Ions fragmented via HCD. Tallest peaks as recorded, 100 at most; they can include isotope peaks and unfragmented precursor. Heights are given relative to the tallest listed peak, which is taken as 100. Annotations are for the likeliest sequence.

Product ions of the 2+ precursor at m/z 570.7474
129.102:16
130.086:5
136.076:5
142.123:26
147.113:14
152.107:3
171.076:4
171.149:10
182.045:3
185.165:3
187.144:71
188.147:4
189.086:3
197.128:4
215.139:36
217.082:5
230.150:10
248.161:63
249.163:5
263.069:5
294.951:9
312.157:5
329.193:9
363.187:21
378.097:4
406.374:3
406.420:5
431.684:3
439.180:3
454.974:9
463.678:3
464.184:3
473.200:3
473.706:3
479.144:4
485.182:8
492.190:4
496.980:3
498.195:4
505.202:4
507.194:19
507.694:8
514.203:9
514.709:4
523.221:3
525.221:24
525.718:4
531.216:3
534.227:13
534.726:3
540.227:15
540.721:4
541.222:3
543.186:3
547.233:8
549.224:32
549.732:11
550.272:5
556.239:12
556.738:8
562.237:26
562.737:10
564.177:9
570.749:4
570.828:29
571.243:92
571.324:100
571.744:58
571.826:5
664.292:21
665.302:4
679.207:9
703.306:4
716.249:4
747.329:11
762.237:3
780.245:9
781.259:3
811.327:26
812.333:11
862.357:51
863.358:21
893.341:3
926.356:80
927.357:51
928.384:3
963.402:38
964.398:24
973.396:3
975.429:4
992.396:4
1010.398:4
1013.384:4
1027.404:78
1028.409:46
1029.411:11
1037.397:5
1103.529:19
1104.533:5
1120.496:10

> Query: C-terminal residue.
That is lysine (K).

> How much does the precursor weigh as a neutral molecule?
First m/z − 1.00728, then × 2: 1139.480 Da.

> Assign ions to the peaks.
147.113 y1, 248.161 y2, 363.187 y3, 664.292 y5, 811.327 y6, 926.356 y7, 463.678 y7^2, 1027.404 y8, 514.203 y8^2, 215.139 b2, 893.341 b7, 129.102 y1-H2O, 130.086 y1-NH3, 230.150 y2-H2O, 747.329 y6-CH4SO, 862.357 y7-CH4SO, 431.684 y7-CH4SO^2, 963.402 y8-CH4SO, 505.202 y8-H2O^2, 197.128 b2-H2O, 312.157 b3-H2O, 187.144 a2, 562.237 p-NH3^2, 570.749 p^2, 189.086 int(TD-CO), 217.082 int(TD), 263.069 int(DM(+15.99)), 378.097 int(DM(+15.99)D), 479.144 int(TDM(+15.99)D), 564.177 int(DM(+15.99)DW), 188.147 a2 M+1, 249.163 y2 M+1, 464.184 y7^2 M+1, 514.709 y8^2 M+1, 562.737 p-NH3^2 M+1, 812.333 y6 M+1, 863.358 y7-CH4SO M+1, 927.357 y7 M+1, 964.398 y8-CH4SO M+1, 1028.409 y8 M+1, 1029.411 y8 M+2

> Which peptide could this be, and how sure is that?
ITDM(+15.99)DWDTK, 99%

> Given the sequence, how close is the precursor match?
Theoretical m/z 570.7475; mass error -0.2 ppm.

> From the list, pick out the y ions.
y1, y2, y3, y5, y6, y7 and y8.

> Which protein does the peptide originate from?
Beta,beta-carotene 15,15'-dioxygenase (BCO1, Q9HAY6), residues 518 to 526.

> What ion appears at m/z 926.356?
It is y7 at m/z 926.356: the last 7 residues (DMDWDTK), charge 1+.